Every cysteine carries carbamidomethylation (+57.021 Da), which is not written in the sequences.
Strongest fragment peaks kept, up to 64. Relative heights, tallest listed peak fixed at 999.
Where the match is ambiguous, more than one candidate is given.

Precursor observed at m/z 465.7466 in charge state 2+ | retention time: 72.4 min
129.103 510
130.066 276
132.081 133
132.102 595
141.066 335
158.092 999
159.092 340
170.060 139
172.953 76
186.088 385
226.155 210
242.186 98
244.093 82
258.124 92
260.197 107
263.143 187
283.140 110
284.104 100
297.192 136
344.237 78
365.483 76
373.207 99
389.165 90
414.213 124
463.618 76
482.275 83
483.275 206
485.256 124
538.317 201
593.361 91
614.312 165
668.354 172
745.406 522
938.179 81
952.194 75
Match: NAPKAWML
Conf.: 99%
PTMs: none; Chemical formula: C43H67N11O10S; Precursor mass error: -0.7 ppm; Bond coverage: 5 of 7; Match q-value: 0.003; Cleavage: one end was not made by the enzyme; Order taken from the database: N1-A2, K4-A5
What each peak is: {"y1": 132.10, "a2": 158.09, "immonium W": 159.09, "b2": 186.09, "int. PK": 226.16, "int. AW": 258.12, "y2": 263.14, "b3": 283.14, "int. APK": 297.19, "y6^2+": 373.21, "int. AWM": 389.17, "b5": 482.28, "int. PKAW": 483.28, "int. PKAWM": 614.31, "b6": 668.35, "y6": 745.41}

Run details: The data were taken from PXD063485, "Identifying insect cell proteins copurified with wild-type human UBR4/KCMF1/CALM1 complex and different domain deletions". Derived from Trichoplusia ni. Experimental condition: strain: High Five cells; material: purified recombinant human UBR4/KCMF1/CALM1 complex with copurified insect proteins; extract: HisTrap affinity and size-exclusion purification. Proteins were cut into peptides with Asp-N. Fragment spectra were generated by HCD and measured on Orbitrap Exploris 480.